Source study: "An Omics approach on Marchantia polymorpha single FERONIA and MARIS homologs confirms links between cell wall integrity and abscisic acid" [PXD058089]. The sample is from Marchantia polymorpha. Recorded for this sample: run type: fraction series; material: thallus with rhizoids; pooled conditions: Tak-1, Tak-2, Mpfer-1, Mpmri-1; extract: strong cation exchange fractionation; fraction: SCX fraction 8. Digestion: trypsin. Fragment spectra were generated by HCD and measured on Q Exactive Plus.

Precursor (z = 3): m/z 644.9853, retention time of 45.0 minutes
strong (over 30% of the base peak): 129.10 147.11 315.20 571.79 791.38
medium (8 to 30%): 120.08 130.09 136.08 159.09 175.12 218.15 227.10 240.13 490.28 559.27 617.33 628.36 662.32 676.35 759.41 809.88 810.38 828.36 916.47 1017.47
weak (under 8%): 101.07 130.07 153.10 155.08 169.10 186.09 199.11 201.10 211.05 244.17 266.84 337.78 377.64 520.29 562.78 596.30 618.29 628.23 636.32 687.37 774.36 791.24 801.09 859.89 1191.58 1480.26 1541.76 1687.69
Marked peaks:
immonium Q: 101.07
y1-H2O: 129.10
y1-NH3: 130.09
immonium Y: 136.08
y1: 147.11
immonium W: 159.09
internal PA: 169.10
internal PE-CO: 199.11
y2: 218.15
internal PE: 227.10
y3: 315.20
b4: 490.28
y5: 559.27
y10-H2O^2: 562.78
y10^2: 571.79
b5: 676.35
y6: 687.37
b6-NH3: 774.36
b6: 791.38
b13^2: 809.88
b13^2+i: 810.38
y8: 916.47
b8: 1017.47
Rank 1: RAVYWDPETQKEDPAK 0.99
Modifications: none; Chemical formula: C86H129N23O28; Error: -1.9 ppm; Bonds covered: 9 of 15; Stretches of unproven order: R1-Y4, P7-E8, T9-Q10, E12-D13